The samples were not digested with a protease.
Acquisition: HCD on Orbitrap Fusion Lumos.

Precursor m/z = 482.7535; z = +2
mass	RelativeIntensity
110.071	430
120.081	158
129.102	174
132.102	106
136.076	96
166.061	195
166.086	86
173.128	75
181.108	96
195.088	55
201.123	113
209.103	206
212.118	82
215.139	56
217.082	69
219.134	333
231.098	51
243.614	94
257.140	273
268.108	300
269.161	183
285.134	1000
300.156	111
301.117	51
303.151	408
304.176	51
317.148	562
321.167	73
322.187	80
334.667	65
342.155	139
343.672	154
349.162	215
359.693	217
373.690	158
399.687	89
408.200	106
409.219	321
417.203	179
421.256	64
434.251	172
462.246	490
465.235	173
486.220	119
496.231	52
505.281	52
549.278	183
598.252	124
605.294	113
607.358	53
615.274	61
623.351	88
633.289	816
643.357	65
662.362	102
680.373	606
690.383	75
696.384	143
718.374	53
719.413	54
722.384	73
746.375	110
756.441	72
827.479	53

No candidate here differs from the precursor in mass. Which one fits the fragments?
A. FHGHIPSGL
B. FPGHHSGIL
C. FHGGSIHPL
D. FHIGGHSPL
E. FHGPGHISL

E - FHGPGHISL. Matched fragment ions of the b and y series: 7 for A, 3 for B, 8 for C, 5 for D and 13 for E.

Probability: 99%
Fragment assignments: b2 (285.13) | b6 (633.29) | y7 (680.37) | b6^2+ (317.15) | imm(H) (110.07) | y2 (219.13) | y8^2+ (409.22) | a2 (257.14) | int HGPG (349.16) | b8^2+ (417.20) | imm(F) (120.08) | b7^2+ (373.69) | b3 (342.16) | a6 (605.29) | y2-H2O (201.12) | b7 (746.38) | y1 (132.10) | b8-H2O^2+ (408.20) | y7-H2O (662.36) | y6 (623.35) | b6-H2O (615.27) | int HG (195.09) | a7 (718.37) | b5 (496.23)
Further peaks fit a co-eluting peptide: HAIVFQHI [z=2] - b2 (209.10) | y2 (269.16) | b3 (322.19) | b4 (421.26) | y5 (643.36) | b6 (696.38) | y6 (756.44) | y7 (827.48)